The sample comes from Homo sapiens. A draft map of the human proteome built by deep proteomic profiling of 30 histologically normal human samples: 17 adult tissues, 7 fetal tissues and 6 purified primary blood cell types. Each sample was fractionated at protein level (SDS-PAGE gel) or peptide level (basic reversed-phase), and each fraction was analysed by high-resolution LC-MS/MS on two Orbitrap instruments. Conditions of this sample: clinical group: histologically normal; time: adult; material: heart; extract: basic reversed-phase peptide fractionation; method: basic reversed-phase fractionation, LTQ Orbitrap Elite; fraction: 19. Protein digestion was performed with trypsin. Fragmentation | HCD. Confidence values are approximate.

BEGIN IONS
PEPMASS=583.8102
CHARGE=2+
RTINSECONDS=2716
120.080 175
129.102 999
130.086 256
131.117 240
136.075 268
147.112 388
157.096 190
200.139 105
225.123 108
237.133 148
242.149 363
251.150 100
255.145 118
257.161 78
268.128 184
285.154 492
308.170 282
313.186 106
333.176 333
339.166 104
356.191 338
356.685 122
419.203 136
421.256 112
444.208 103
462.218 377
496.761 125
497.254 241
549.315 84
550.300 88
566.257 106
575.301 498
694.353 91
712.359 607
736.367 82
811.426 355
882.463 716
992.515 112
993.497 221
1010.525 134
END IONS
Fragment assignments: y1 147.112, y3 333.176, y4 462.218, y5 575.301, y6 712.359, y6 2+ 356.685, y7 811.426, y8 882.463, y9 1010.525, b1 157.096, b2 285.154, b3 356.191, y1-NH3 130.086, y4-H2O 444.208, y6-H2O 694.353, y9-H2O 992.515, y9-NH3 993.497, y9-H2O 2+ 496.761, y9-NH3 2+ 497.254, b2-NH3 268.128, b3-NH3 339.166, a1 129.102, a2 257.161, internal VH 237.133, internal HL 251.150, internal AVH 308.170, internal AVHL 421.256
Top candidate: (carb)-LQAVHLEGEK (confidence 99%)
Modified residues: carbamylation on the N-terminus | Molecular formula: C50H83N15O17 | Calculated mass: 1165.6091 Da | Matched intensity: 80% | Backbone bonds with an ion: 8 of 9 | Source protein: Myomesin-2 (MYOM2, P54296) | Precursor neutral mass: 1165.606 Da